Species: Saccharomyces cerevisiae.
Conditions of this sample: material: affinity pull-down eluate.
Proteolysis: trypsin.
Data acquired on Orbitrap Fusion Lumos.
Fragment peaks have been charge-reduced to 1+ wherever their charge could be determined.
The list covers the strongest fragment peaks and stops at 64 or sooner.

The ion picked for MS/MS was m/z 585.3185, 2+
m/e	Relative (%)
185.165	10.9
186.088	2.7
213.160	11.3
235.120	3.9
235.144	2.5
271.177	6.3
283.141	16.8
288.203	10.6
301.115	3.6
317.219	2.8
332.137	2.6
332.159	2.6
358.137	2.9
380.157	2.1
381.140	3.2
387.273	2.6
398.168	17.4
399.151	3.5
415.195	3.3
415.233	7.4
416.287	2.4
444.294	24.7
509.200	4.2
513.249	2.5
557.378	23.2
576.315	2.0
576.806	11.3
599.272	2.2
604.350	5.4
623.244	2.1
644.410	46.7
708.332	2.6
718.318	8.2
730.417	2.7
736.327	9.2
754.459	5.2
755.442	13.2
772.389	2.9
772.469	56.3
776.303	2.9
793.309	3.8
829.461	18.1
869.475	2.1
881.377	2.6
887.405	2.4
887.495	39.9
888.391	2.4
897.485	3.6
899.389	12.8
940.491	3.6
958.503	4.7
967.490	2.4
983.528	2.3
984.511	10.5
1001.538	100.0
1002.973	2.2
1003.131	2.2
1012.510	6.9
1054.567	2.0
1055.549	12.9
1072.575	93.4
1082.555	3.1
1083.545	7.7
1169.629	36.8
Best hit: PANDQSLGVLR
Reliability: secure, 99%
Other possibilities: none in contention
Formula: C49H84N16O17
Monoisotopic mass: 1168.6200 Da
Mass error: +2.1 ppm
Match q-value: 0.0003
Source protein: Coatomer subunit delta (RET2, P43621)
Location: 374-384
Cleavage: one end was not made by the enzyme
Ions assigned:
VL-CO internal: 185.165
AN internal: 186.088
VL internal: 213.160
y2-NH3: 271.177
b3: 283.141
y2: 288.203
AND internal: 301.115
NDQ internal: 358.137
b4-H2O: 380.157
b4-NH3: 381.140
y3: 387.273
b4: 398.168
y4: 444.294
b5-NH3: 509.200
y5: 557.378
precursor-H2O 2+: 576.315
precursor-NH3 2+: 576.806
y6: 644.410
b7-H2O: 708.332
y7-H2O: 754.459
y7-NH3: 755.442
y7: 772.469
y8: 887.495
y9-H2O: 983.528
y9-NH3: 984.511
y9: 1001.538
y10-H2O: 1054.567
y10-NH3: 1055.549
y10: 1072.575
precursor: 1169.629